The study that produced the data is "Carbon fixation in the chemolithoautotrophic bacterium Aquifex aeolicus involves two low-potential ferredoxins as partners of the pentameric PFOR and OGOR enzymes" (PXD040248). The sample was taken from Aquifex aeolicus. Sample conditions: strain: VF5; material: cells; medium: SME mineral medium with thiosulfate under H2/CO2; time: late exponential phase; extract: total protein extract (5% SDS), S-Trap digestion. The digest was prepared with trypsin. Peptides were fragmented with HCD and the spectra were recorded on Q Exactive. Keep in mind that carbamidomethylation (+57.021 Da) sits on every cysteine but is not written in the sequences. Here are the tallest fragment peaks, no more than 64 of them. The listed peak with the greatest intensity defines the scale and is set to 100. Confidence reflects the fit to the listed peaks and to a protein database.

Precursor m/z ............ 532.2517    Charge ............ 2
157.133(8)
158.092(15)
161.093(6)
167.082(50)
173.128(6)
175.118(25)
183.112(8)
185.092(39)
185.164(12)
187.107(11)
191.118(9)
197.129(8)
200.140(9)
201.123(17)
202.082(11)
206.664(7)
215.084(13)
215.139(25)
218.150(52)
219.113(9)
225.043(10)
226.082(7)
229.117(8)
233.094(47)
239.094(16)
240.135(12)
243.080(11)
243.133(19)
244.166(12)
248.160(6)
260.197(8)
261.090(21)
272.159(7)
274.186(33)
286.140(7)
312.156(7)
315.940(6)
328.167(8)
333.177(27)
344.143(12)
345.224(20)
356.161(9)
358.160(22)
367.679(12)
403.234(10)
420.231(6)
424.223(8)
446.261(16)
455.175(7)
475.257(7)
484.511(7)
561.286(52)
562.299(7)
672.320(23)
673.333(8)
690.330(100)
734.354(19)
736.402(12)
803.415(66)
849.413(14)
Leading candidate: EMIEDIDAK, probability 99%
Modified residues: none
Chemical formula: C44H74N10O18S
Intensity explained: 51%
Backbone bonds with an ion: 6 of 8
Precursor neutral mass: 1062.489 Da
Residues whose order the peaks leave open: E1-M2, A8-K9
Fragment assignments: y2-H2O 200.140; y2-NH3 201.123; internal IE-CO 215.139; y2 218.150; internal DI 229.117; a2 233.094; b2-H2O 243.080; internal IE 243.133; b2 261.090; y3 333.177; internal DID 344.143; b3-H2O 356.161; internal IED 358.160; y4 446.261; y5 561.286; y6-H2O 672.320; y6 690.330; y7 803.415